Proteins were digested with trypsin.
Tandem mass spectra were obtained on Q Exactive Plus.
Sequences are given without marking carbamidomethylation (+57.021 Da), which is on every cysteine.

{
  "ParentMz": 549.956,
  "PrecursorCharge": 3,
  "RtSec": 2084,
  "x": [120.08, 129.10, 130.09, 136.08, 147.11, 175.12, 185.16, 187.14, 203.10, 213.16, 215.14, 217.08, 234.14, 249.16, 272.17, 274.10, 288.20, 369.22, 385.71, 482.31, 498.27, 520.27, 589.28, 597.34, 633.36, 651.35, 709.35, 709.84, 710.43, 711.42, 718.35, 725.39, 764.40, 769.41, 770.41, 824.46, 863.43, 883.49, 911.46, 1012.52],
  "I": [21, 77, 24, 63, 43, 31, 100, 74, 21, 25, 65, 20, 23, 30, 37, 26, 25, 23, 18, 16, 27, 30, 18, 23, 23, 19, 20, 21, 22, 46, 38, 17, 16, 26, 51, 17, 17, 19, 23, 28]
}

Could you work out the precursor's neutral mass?
That works out to 1646.846 Da: (m/z − 1.00728) × 3.

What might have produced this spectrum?
VLTANHTFMLGTQSK
Match probability: 99%
Other possibilities: none

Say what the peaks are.
120.08,immonium F
129.10,y1-H2O
130.09,y1-NH3
147.11,y1
185.16,a2
213.16,b2
234.14,y2
520.27,y5
633.36,y6
709.35,y13-H2O 2+
709.84,y13-NH3 2+
718.35,y13 2+
764.40,y7
911.46,y8
1012.52,y9

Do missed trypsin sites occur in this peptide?
Zero.